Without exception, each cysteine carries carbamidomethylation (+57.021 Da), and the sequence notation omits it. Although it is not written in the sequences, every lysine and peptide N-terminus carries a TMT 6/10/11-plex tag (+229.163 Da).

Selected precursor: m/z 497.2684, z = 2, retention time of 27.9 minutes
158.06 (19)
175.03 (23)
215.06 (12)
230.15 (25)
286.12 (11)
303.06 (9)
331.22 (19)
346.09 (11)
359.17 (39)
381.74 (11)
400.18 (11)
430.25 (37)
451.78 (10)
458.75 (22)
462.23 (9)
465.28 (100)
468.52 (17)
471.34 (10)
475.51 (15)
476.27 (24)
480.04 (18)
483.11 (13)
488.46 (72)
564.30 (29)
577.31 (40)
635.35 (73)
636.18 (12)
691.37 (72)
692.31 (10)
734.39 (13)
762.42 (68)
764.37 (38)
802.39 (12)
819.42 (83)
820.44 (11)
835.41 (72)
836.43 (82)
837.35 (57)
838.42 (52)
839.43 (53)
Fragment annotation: y1-NH3 at 158.06 | y1 at 175.03 | y2-NH3 at 215.06 | y3-NH3 at 286.12 | y3 at 303.06 | a1 at 331.22 | b1 at 359.17 | y4-NH3 at 400.18 | b2 at 430.25 | precursor-H2O++ at 488.46 | y5 at 564.30 | b3 at 577.31 | y6 at 635.35 | y6 iso1 at 636.18 | b4 at 691.37 | b4 iso1 at 692.31 | a5 at 734.39 | b5 at 762.42 | b6-NH3 at 802.39 | b6 at 819.42 | b6 iso1 at 820.44
Best match: EAFNAGR
How sure: secure
Mods: only the fixed ones
Molecular formula: C40[13C]4H69N12[15N]O13
Share of listed intensity explained: 51%
Bonds covered: 6 of 6
Protein's organism: Mus musculus

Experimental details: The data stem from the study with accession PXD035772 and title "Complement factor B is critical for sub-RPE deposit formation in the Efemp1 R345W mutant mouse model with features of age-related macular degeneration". Derived from Mus musculus. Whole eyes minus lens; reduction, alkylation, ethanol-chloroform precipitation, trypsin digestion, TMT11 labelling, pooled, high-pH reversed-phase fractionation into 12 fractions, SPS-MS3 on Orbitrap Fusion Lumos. Digested with trypsin. The peptide ions were fragmented by CID; the mass spectrometer was Orbitrap Fusion Lumos. Fragments were measured at unit resolution, so match them within 0.5 m/z.